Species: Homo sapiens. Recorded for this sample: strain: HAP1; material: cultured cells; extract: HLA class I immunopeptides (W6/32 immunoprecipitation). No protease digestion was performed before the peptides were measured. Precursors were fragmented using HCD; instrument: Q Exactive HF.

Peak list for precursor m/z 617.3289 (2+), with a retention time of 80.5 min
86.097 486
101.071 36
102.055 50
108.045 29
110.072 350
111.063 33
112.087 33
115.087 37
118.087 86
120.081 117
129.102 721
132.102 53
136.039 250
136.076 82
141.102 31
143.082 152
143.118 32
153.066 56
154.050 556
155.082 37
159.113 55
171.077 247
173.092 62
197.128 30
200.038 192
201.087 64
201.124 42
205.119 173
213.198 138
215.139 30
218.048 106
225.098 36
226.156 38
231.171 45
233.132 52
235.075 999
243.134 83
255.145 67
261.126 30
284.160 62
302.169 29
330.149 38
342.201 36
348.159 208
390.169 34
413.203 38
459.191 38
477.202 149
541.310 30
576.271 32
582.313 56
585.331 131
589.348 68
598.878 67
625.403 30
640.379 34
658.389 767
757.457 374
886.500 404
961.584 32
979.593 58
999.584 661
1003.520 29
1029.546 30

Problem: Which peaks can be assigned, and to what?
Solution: 118.09 y1, 205.12 y2, 658.39 y6, 757.46 y7, 886.50 y8, 999.58 y9, 235.08 b2, 348.16 b3, 477.20 b4, 576.27 b5, 1029.55 b9, 640.38 y6-H2O, 171.08 b2-CH4SO, 284.16 b3-CH4SO, 330.15 b3-H2O, 413.20 b4-CH4SO, 459.19 b4-H2O, 585.33 parent-CH4SO 2+, 197.13 internal VP, 201.12 internal SI, 215.14 internal LE-CO, 233.13 internal M[Oxidation]L-CO, 243.13 internal LE, 261.13 internal M[Oxidation]L, 342.20 internal LEV, 390.17 internal M[Oxidation]LE, 541.31 internal PRSIS, 86.10 imm. L/I, 102.06 imm. E, 112.09 imm. R-NH3

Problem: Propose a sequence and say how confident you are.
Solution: SM[Oxidation]LEVPRSISV
How sure: 90%

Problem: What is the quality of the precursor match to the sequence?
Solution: Calculated m/z: 617.3290; error: -0.2 ppm.

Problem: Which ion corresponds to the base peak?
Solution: mz=235.075; ion=b2; description=the first 2 residues (SM), charge 1+

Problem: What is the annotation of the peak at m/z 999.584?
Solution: For m/z 999.584, the assignment is y9: the last 9 residues (LEVPRSISV), charge 1+.

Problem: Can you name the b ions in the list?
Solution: b2, b3, b4, b5 and b9.